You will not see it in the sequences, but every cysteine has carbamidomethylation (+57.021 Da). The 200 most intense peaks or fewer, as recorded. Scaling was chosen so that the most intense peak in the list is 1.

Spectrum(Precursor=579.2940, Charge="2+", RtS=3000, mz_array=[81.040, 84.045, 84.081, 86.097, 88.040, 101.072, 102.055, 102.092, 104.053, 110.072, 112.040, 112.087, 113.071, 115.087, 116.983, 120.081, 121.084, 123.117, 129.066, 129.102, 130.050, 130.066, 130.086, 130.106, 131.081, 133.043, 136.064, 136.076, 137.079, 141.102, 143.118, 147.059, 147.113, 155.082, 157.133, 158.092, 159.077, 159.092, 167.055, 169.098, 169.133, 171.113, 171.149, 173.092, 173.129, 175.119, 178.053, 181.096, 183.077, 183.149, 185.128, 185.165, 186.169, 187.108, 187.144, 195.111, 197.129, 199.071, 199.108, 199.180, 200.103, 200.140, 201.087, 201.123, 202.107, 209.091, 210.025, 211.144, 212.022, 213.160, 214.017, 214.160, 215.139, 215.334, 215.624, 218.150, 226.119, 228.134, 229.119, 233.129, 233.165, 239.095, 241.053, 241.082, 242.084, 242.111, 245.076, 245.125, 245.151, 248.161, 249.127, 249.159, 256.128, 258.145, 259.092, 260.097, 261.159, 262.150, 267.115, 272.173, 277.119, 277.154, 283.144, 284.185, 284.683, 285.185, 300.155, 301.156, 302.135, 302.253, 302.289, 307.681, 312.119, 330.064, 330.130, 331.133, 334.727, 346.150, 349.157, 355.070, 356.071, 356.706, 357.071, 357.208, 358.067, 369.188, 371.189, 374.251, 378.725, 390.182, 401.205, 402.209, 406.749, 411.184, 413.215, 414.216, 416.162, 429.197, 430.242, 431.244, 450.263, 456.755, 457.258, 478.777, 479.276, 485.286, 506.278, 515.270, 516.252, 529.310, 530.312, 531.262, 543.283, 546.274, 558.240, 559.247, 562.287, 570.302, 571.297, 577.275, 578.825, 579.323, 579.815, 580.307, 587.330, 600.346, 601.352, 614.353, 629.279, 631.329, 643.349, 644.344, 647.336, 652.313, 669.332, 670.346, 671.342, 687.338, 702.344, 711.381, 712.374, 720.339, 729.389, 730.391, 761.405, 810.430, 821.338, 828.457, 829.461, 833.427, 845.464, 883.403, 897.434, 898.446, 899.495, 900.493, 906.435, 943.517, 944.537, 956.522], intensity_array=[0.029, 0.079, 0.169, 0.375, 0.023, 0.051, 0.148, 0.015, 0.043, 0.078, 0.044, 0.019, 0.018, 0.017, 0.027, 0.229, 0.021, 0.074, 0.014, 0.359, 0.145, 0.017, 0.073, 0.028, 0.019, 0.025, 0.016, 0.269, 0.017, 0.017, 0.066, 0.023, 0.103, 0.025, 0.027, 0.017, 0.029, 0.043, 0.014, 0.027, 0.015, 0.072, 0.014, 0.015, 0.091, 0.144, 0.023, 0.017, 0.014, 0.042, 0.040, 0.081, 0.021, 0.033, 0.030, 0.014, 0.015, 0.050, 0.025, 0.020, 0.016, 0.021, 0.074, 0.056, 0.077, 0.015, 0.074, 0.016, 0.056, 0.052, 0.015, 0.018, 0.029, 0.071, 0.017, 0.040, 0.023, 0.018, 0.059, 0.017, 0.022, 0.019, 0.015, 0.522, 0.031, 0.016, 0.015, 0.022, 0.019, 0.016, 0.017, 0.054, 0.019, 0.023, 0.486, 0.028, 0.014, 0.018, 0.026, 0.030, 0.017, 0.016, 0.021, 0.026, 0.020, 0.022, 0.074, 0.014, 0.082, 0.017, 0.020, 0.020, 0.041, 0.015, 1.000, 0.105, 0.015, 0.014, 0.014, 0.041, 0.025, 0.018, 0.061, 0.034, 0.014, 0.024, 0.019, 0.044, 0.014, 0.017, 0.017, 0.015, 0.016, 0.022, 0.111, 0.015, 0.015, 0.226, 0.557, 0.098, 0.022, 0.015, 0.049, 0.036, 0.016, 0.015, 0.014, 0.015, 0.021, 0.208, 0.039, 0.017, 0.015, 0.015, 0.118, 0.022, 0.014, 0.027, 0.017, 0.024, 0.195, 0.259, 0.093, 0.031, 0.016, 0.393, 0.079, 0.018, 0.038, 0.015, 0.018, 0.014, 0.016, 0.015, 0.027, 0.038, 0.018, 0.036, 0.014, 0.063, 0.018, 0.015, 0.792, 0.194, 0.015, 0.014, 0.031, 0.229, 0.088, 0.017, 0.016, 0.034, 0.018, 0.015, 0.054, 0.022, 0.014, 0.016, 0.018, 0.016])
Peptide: [+42.0106]-SEAVEAVPASR
Conf.: 0.99
PTMs: acetylation on the N-terminus
Chemical formula: C48H80N14O19
Mass error: +0.9 ppm
Intensity explained: 55%
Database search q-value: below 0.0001
Source protein: Eukaryotic translation initiation factor 3 subunit E (EIF3e, D7G8N1)
Observed mass: 1156.573 Da
Annotated peaks: 175.119 (y1), 262.150 (y2), 430.242 (y4), 529.310 (y5), 600.346 (y6), 729.389 (y7), 828.457 (y8), 899.495 (y9), 130.050 (b1), 259.092 (b2), 330.130 (b3), 429.197 (b4), 558.240 (b5), 629.279 (b6), 158.092 (y1-NH3), 245.125 (y2-NH3), 413.215 (y4-NH3), 711.381 (y7-H2O), 241.082 (b2-H2O), 312.119 (b3-H2O), 411.184 (b4-H2O), 102.055 (a1), 302.135 (a3), 401.205 (a4), 131.081 (internal-AS-CO), 141.102 (internal-PA-CO), 143.118 (internal-AV-CO), 159.077 (internal-AS), 169.098 (internal-PA), 169.133 (internal-VP-CO), 171.113 (internal-AV), 173.092 (internal-EA-CO), 183.077 (internal-EA-H2O), 197.129 (internal-VP), 201.087 (internal-EA), 201.123 (internal-VE-CO), 229.119 (internal-VE), 256.128 (internal-PAS), 300.155 (internal-EAV), 84.045 (imm E-H2O), 112.087 (imm R-NH3), 242.084 (b2-H2O iso1), 260.097 (b2 iso1), 301.156 (internal-EAV iso1), 331.133 (b3 iso1), 414.216 (y4-NH3 iso1), 431.244 (y4 iso1), 530.312 (y5 iso1), 559.247 (b5 iso1), 601.352 (y6 iso1), 730.391 (y7 iso1), 829.461 (y8 iso1), 900.493 (y9 iso1)

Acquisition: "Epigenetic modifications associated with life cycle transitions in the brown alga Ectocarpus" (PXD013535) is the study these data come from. The biological material was derived from Ectocarpus siliculosus. Sample conditions: strain: Ec32; material: histones from isolated nuclei; extract: acid-extracted histones, SDS-PAGE gel band, protease digest. Digestion: trypsin. Run on Q Exactive HF-X, fragmented with HCD.